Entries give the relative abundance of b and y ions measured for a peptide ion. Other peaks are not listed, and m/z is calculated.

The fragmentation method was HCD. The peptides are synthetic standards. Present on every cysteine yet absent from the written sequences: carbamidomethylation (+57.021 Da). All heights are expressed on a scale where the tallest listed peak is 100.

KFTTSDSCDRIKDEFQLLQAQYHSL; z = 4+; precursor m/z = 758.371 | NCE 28
1. [110.0706,28.0] = immonium H
2. [132.1019,10.7] = y1+
3. [219.1339,8.6] = y2+
4. [276.1707,9.7] = b2+
5. [356.1928,45.1] = y3+
6. [359.6796,5.4] = y6++
7. [423.7089,7.5] = y7++
8. [480.2509,12.9] = y8++
9. [519.2562,26.9] = y4+
10. [599.7615,14.0] = b10++
11. [610.9491,4.3] = b15+++
12. [647.3148,32.3] = y5+
13. [653.6353,31.2] = b16+++
14. [656.3035,28.0] = b11++
15. [680.3250,20.4] = b6+
16. [691.3300,91.4] = b17+++
17. [718.3519,100.0] = y6+
18. [720.3510,30.1] = b12++
19. [729.0247,33.3] = b18+++
20. [771.7108,21.5] = b19+++
21. [777.8645,24.7] = b13++
22. [784.3865,9.7] = y19+++
23. [795.3899,9.7] = b20+++
24. [842.3858,26.9] = b14++
25. [846.4105,84.9] = y7+
26. [892.4305,9.7] = b22+++
27. [915.9200,21.5] = b15++
28. [919.1046,17.2] = y23+++
29. [959.4945,73.1] = y8+
30. [968.1274,14.0] = y24+++
31. [979.9493,32.3] = b16++
32. [1036.4913,54.8] = b17++
33. [1072.5786,24.7] = y9+
34. [1093.0333,16.1] = b18++

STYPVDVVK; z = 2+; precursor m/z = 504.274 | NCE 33
1. [147.1128,8.0] = y1+
2. [189.0870,17.0] = b2+
3. [246.1812,5.0] = y2+
4. [328.7025,28.0] = y6++
5. [345.2496,8.0] = y3+
6. [410.2342,8.0] = y7++
7. [460.2766,13.0] = y4+
8. [559.3450,11.0] = y5+
9. [656.3978,100.0] = y6+
10. [819.4611,30.0] = y7+

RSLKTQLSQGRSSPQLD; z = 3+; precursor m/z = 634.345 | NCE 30
1. [134.0448,17.0] = y1+
2. [247.1288,23.0] = y2+
3. [357.2245,3.0] = b3+
4. [357.7165,1.0] = b6++
5. [414.2585,6.0] = b7++
6. [472.2402,6.0] = y4+
7. [485.3195,4.0] = b4+
8. [628.3651,9.0] = b11++
9. [671.8811,12.0] = b12++
10. [714.4257,2.0] = b6+
11. [715.3972,20.0] = b13++
12. [763.9235,2.0] = b14++
13. [827.9528,100.0] = b15++
14. [829.4470,9.0] = y15++
15. [859.4268,6.0] = y8+
16. [884.4948,4.0] = b16++
17. [987.4854,3.0] = y9+
18. [1074.5175,6.0] = y10+
19. [1187.6014,2.0] = y11+

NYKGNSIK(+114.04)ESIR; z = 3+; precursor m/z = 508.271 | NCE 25
1. [136.0744,7.0] = immonium Y
2. [175.1190,8.0] = y1+
3. [278.1135,6.0] = b2+
4. [288.2030,4.0] = y2+
5. [332.6561,5.0] = b6++
6. [373.7114,47.0] = y5++
7. [430.2534,13.0] = y6++
8. [473.7694,9.0] = y7++
9. [504.2776,73.0] = y4+
10. [510.2671,10.0] = b8++
11. [559.3016,10.0] = y9++
12. [574.7884,4.0] = b9++
13. [577.2729,6.0] = b5+
14. [623.3491,34.0] = y10++
15. [664.3049,52.0] = b6+
16. [704.8808,38.0] = y11++
17. [746.4155,100.0] = y5+
18. [777.3890,22.0] = b7+

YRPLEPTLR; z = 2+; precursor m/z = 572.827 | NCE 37
1. [175.1190,38.0] = y1+
2. [288.2030,3.0] = y2+
3. [320.1717,37.0] = b2+
4. [330.1792,2.0] = b5++
5. [378.7056,2.0] = b6++
6. [413.2451,10.0] = y7++
7. [429.2294,2.0] = b7++
8. [486.3035,48.0] = y4+
9. [491.2956,5.0] = y8++
10. [530.3085,5.0] = b4+
11. [615.3461,12.0] = y5+
12. [659.3511,34.0] = b5+
13. [728.4301,9.0] = y6+
14. [825.4828,100.0] = y7+
15. [857.4516,9.0] = b7+
16. [970.5356,5.0] = b8+

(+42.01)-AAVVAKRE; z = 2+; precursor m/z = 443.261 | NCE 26
1. [185.0921,27.0] = b2+
2. [284.1605,46.0] = b3+
3. [301.6847,18.0] = y5++
4. [304.1616,6.0] = y2+
5. [351.2189,33.0] = y6++
6. [369.7347,8.0] = b7++
7. [383.2289,13.0] = b4+
8. [386.7374,41.0] = y7++
9. [432.2565,14.0] = y3+
10. [454.2660,2.0] = b5+
11. [503.2936,57.0] = y4+
12. [602.3621,100.0] = y5+
13. [701.4304,17.0] = y6+
14. [772.4676,7.0] = y7+

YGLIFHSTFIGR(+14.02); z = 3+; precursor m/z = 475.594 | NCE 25
1. [221.0921,18.0] = b2+
2. [246.1561,4.0] = y2+
3. [334.1761,5.0] = b3+
4. [359.2401,4.0] = y3+
5. [366.1974,1.0] = b6++
6. [416.2272,22.0] = y7++
7. [447.2602,1.0] = b4+
8. [489.7614,28.0] = y8++
9. [506.3085,7.0] = y4+
10. [546.3035,30.0] = y9++
11. [594.3286,1.0] = b5+
12. [602.8455,32.0] = y10++
13. [607.3562,10.0] = y5+
14. [631.3562,100.0] = y11++
15. [694.3882,29.0] = y6+
16. [831.4471,14.0] = y7+
17. [978.5156,7.0] = y8+

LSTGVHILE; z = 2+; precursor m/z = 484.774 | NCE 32
1. [148.0604,48.0] = y1+
2. [201.1234,57.0] = b2+
3. [261.1445,27.0] = y2+
4. [298.1635,5.0] = b6++
5. [374.2286,2.0] = y3+
6. [384.7162,5.0] = y7++
7. [458.2609,2.0] = b5+
8. [511.2875,52.0] = y4+
9. [595.3198,100.0] = b6+
10. [610.3559,7.0] = y5+
11. [667.3774,27.0] = y6+
12. [708.4039,48.0] = b7+
13. [768.4250,54.0] = y7+
14. [821.4880,4.0] = b8+
15. [855.4570,69.0] = y8+

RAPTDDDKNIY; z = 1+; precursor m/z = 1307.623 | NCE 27
1. [426.2459,4.0] = b4+
2. [541.2729,79.0] = b5+
3. [656.2998,50.0] = b6+
4. [771.3268,100.0] = b7+
5. [899.4218,10.0] = b8+
6. [1013.4647,5.0] = b9+
7. [1080.4844,10.0] = y9+
8. [1126.5487,13.0] = b10+
9. [1151.5215,6.0] = y10+

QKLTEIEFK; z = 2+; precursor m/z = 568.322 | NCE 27
1. [147.1128,18.0] = y1+
2. [257.1608,5.0] = b2+
3. [294.1812,64.0] = y2+
4. [370.2449,12.0] = b3+
5. [423.2238,16.0] = y3+
6. [504.2922,15.0] = y8++
7. [536.3079,27.0] = y4+
8. [600.3351,1.0] = b5+
9. [665.3505,27.0] = y5+
10. [766.3981,71.0] = y6+
11. [842.4618,4.0] = b7+
12. [879.4822,100.0] = y7+
13. [989.5302,3.0] = b8+
14. [1007.5771,4.0] = y8+

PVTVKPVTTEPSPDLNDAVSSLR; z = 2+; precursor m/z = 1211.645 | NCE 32
1. [175.1190,6.7] = y1+
2. [197.1284,37.8] = b2+
3. [288.2030,2.2] = y2+
4. [298.1761,100.0] = b3+
5. [375.2350,3.3] = y3+
6. [397.2445,35.5] = b4+
7. [462.2671,4.4] = y4+
8. [525.3395,26.7] = b5+
9. [622.3923,6.7] = b6+
10. [632.3726,33.3] = y6+
11. [721.4607,10.0] = b7+
12. [747.3995,2.2] = y7+
13. [822.5084,3.3] = b8+
14. [923.5560,2.2] = b9+
15. [974.5266,27.8] = y9+
16. [1013.5262,7.8] = y19++
17. [1052.5986,6.7] = b10+
18. [1186.6062,5.6] = y11+
19. [1273.6383,4.4] = y12+
20. [1370.6910,46.7] = y13+
21. [1499.7336,5.6] = y14+
22. [1600.7812,6.7] = y15+
23. [1701.8290,8.9] = y16+
24. [1800.8973,2.2] = y17+

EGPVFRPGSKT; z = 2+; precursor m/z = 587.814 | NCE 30
1. [120.0655,11.0] = y1+
2. [187.0713,8.0] = b2+
3. [248.1605,9.0] = y2+
4. [284.1241,7.0] = b3+
5. [335.1925,2.0] = y3+
6. [383.1925,6.0] = b4+
7. [396.7218,4.0] = y7++
8. [489.2667,27.0] = y5+
9. [494.7823,100.0] = y9++
10. [523.2931,62.0] = y10++
11. [528.2853,19.0] = b10++
12. [530.2609,4.0] = b5+
13. [645.3679,28.0] = y6+
14. [686.3621,17.0] = b6+
15. [792.4363,71.0] = y7+
16. [840.4363,2.0] = b8+
17. [891.5047,14.0] = y8+
18. [927.4683,8.0] = b9+
19. [988.5574,10.0] = y9+
20. [1045.5789,2.0] = y10+
21. [1055.5632,4.0] = b10+